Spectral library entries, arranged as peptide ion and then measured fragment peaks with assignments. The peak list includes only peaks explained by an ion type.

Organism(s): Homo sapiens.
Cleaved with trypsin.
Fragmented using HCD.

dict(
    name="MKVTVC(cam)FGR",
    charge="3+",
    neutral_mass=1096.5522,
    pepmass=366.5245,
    masses=[104.053, 120.081, 133.043, 158.093, 173.128, 175.119, 201.123, 215.114, 232.140, 260.143, 270.124, 329.217, 359.211, 362.181, 379.208, 442.248, 460.261, 483.763, 522.213, 539.240, 541.319, 559.331, 638.307, 739.355, 838.421],
    heights=[0.39, 0.41, 0.38, 0.08, 0.09, 0.19, 0.06, 0.07, 0.46, 0.05, 0.15, 0.06, 0.05, 0.06, 1.00, 0.07, 0.19, 0.14, 0.12, 0.99, 0.05, 0.09, 0.09, 0.16, 0.09],
    ann=["imm(M)", "imm(F)", "imm(C(cam))", "y1-NH3", "int VT-CO", "y1", "int VT", "y2-NH3", "y2", "b2", "y4++", "int KVT", "b3", "y3-NH3", "y3", "b4-H2O", "b4", "y8++", "y4-NH3", "y4", "b5-H2O", "b5", "y5", "y6", "y7"]
)
Confidence in the match: 99%

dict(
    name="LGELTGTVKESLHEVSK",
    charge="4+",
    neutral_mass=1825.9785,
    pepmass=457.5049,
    masses=[110.072, 129.103, 141.067, 143.119, 147.114, 159.077, 171.114, 187.072, 187.145, 197.130, 215.141, 234.146, 243.136, 300.160, 333.215, 462.257, 472.253, 520.281, 528.790, 571.977, 578.328, 599.318, 619.847, 628.851, 648.355, 648.856, 657.360, 698.880, 707.885, 755.421, 764.427, 799.437, 910.464, 928.479, 1056.579],
    heights=[0.10, 0.29, 0.21, 0.10, 0.11, 0.34, 0.18, 0.41, 0.11, 0.12, 0.25, 0.20, 0.05, 0.26, 0.09, 0.14, 0.18, 0.05, 0.21, 0.10, 0.18, 0.15, 0.04, 0.06, 0.15, 0.19, 0.61, 0.19, 1.00, 0.11, 0.52, 0.16, 0.06, 0.24, 0.10],
    ann=["imm(H)", "y1-H2O", "int TG-H2O", "a2", "y1", "int TG", "b2", "int GE", "int LT-CO", "int LT-H2O", "int LT", "y2", "int EL", "b3", "y3", "y4", "y13+++", "y9-NH3++", "y9++", "y16+++", "y10++", "y5", "y11-H2O++", "y11++", "y12-H2O++", "y12-NH3++", "y12++", "y13-H2O++", "y13++", "y14-H2O++", "y14++", "y7", "y8-H2O", "y8", "y9"]
)
Confidence in the match: 99%